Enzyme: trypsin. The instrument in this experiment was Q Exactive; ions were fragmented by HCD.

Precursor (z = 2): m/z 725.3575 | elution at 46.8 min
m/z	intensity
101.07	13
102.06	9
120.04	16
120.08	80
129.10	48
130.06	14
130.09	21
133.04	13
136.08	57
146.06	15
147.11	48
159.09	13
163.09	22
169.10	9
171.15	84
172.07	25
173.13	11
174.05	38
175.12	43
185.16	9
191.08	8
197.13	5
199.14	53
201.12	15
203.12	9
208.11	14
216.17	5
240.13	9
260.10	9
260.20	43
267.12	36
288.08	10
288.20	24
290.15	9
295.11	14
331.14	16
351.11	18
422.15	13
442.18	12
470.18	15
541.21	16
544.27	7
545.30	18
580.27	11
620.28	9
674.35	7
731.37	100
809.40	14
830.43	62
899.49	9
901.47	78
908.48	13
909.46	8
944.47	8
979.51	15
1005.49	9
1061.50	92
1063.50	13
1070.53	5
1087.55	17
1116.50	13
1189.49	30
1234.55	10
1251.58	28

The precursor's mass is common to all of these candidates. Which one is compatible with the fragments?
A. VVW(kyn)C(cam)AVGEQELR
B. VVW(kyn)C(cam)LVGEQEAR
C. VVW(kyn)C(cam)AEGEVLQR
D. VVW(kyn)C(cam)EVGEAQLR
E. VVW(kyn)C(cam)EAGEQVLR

It is A, VVW(kyn)C(cam)AVGEQELR.

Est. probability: 90%
Ions assigned:
m/z 175.12: y_1
m/z 288.20: y_2
m/z 545.30: y_4
m/z 674.35: y_5
m/z 731.37: y_6
m/z 830.43: y_7
m/z 901.47: y_8
m/z 1061.50: y_9
m/z 1251.58: y_10
m/z 199.14: b_2
m/z 620.28: b_5
m/z 1234.55: y_10-NH3
m/z 171.15: a_2
m/z 290.15: internal VW(kyn)
m/z 331.14: internal C(cam)AV
m/z 351.11: internal W(kyn)C(cam)
m/z 422.15: internal W(kyn)C(cam)A
m/z 101.07: imm(Q)
m/z 102.06: imm(E)
m/z 133.04: imm(C(cam))
m/z 159.09: imm(W)